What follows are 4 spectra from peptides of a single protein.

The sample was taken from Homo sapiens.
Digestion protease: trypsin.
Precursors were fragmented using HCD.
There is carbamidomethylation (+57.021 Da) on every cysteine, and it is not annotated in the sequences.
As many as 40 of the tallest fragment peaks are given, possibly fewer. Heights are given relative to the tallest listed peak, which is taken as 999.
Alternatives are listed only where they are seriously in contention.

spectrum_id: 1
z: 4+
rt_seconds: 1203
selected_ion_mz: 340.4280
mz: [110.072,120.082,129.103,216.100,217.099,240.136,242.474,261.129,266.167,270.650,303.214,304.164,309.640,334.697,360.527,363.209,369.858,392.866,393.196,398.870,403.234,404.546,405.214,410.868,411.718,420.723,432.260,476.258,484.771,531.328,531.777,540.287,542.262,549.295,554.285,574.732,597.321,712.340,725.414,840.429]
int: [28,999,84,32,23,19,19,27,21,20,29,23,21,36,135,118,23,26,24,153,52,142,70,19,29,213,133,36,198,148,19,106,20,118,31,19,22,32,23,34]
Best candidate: FNEKDGHVERK
Probability: 99%
Other contenders: none in contention
Peaks accounted for:
120.082  immonium F
420.723  y7^2+
484.771  y8^2+
531.328  y4
404.546  y10^3+
432.260  y3
363.209  y6^2+
549.295  y9^2+
540.287  y9-H2O^2+
129.103  y1-H2O
476.258  y8-NH3^2+
334.697  y5^2+
840.429  y7
411.718  y7-H2O^2+
303.214  y2
110.072  immonium H
725.414  y6
266.167  y4^2+
242.474  y6^3+

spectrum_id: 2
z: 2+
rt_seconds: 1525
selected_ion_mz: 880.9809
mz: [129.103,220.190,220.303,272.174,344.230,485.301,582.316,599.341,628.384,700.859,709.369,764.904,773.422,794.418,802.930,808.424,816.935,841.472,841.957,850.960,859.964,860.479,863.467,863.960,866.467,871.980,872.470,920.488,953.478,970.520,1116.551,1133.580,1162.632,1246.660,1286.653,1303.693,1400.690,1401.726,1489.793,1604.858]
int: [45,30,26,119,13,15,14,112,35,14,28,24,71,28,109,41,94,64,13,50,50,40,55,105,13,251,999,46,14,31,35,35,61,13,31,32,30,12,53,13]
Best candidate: KSKNGLYEIENGRPR
Probability: 99%
Other contenders: none in contention
Peaks accounted for:
872.470  p-NH3^2+
871.980  p-H2O^2+
272.174  y2
599.341  y5
816.935  y14^2+
773.422  y13^2+
841.472  y7
1162.632  b10
1489.793  b13
920.488  b8
808.424  y14-NH3^2+
1116.551  y9-NH3
628.384  b6
1133.580  y9
1303.693  y11
970.520  y8
1286.653  y11-NH3
1400.690  y12-NH3
709.369  y12^2+
764.904  y13-NH3^2+
485.301  y4
700.859  y12-NH3^2+
582.316  y5-NH3
953.478  y8-NH3
1246.660  y10
344.230  b3

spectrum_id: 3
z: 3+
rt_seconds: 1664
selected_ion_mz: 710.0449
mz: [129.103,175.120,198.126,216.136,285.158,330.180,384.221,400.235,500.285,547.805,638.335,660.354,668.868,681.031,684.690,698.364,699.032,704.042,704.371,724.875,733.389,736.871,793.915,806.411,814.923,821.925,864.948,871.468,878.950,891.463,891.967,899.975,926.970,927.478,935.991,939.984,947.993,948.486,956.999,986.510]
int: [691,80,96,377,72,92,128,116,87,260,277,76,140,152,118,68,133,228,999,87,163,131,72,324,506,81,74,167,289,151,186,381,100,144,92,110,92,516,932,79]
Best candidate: SKNGLYEIENGRPRNPAGR
Probability: 99%
Other contenders: none in contention
Peaks accounted for:
704.371  p-NH3^3+
956.999  y17^2+
948.486  y17-NH3^2+
814.923  y14^2+
899.975  y16^2+
216.136  b2
806.411  y14-NH3^2+
638.335  y17^3+
547.805  y10^2+
704.042  p-H2O^3+
891.967  y16-NH3^2+ 13C
871.468  y15^2+
733.389  y13^2+
681.031  y18^3+
891.463  y16-NH3^2+
668.868  y12^2+
384.221  y7^2+
400.235  y4
939.984  b17-H2O^2+
198.126  b2-H2O
330.180  b3
947.993  y17-H2O^2+
500.285  b5
724.875  y13-NH3^2+
175.120  y1
660.354  y12-NH3^2+
864.948  b15^2+
285.158  NGL internal

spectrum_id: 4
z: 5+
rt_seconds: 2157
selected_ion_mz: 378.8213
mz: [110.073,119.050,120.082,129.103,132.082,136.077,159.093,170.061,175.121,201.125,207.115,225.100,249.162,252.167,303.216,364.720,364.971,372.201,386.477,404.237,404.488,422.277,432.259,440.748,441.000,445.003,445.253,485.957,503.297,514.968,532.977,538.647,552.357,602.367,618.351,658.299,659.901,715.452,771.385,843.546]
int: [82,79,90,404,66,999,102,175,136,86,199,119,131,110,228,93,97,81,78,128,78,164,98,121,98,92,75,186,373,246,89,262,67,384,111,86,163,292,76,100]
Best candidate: LYASHSQFIKLVAEKR
Probability: 99%
Other contenders: none in contention
Peaks accounted for:
136.077  immonium Y
602.367  y5
503.297  y4
715.452  y6
538.647  y14^3+
514.968  y13^3+
303.216  y2
485.957  y12^3+
422.277  y7^2+
659.901  y11^2+
175.121  y1
249.162  a2
225.100  SH internal
843.546  y7
432.259  y3
120.082  immonium F
110.073  immonium H
552.357  y9^2+

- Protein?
  ADP-ribose pyrophosphatase, mitochondrial (NUDT9, Q9BW91).

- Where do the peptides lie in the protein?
  FNEKDGHVERK (124-134), KSKNGLYEIENGRPR (134-148), SKNGLYEIENGRPRNPAGR (135-153), LYASHSQFIKLVAEKR (320-335).

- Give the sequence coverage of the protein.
  Coverage by residue: 46 of 350 (13%).